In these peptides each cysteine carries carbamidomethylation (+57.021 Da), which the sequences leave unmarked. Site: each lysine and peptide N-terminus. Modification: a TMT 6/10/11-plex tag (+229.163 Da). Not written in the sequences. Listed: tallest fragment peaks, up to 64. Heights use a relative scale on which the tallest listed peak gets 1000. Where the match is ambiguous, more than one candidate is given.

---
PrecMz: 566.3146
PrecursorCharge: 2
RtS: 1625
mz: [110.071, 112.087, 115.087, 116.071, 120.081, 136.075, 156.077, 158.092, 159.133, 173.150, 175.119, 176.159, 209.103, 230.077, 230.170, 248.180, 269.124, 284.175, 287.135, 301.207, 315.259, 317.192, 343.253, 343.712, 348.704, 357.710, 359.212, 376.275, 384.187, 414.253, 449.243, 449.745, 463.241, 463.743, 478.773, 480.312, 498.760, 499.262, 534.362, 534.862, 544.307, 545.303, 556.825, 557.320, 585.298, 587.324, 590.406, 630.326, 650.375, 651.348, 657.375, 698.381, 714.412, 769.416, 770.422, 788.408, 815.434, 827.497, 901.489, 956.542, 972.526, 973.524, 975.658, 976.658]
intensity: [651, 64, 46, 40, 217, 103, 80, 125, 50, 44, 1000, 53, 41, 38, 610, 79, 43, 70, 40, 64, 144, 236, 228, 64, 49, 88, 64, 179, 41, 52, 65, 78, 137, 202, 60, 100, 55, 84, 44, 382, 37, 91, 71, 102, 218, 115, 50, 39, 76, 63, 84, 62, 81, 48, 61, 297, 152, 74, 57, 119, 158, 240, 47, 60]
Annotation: y1 +R 175.119, y3 +AA 317.192, y5 +LD 545.303, b1 +E 359.212, b3 +LD 587.324, b5 +LD 815.434, y1-NH3 158.092, immonium R-NH3 112.087, tag ion 230.170
Best match: ELDLDAAR (confidence 95%)
PTMs: only the fixed ones
Chemical formula: C45[13C]4H83N12[15N]O17
Mass error: +1.1 ppm
Matched intensity: 30%
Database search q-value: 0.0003
Precursor neutral mass: 1130.615 Da
Likely interfering peptide: LEQGMHALPSPER [z=3] - y5 585.298, b4 657.375, y6 698.381, y7 769.416

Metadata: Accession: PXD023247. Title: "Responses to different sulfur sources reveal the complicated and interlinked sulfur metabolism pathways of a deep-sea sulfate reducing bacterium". Origin (species): Oceanidesulfovibrio marinus. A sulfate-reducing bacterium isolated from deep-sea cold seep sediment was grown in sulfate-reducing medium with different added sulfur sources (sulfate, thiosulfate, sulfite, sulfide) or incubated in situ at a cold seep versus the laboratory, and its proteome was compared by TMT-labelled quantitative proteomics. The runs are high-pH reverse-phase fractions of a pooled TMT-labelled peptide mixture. Sample details: run type: fraction series; strain: CS1; material: cells. Digestion: trypsin. Acquisition details: instrument Q Exactive Plus, fragmentation HCD.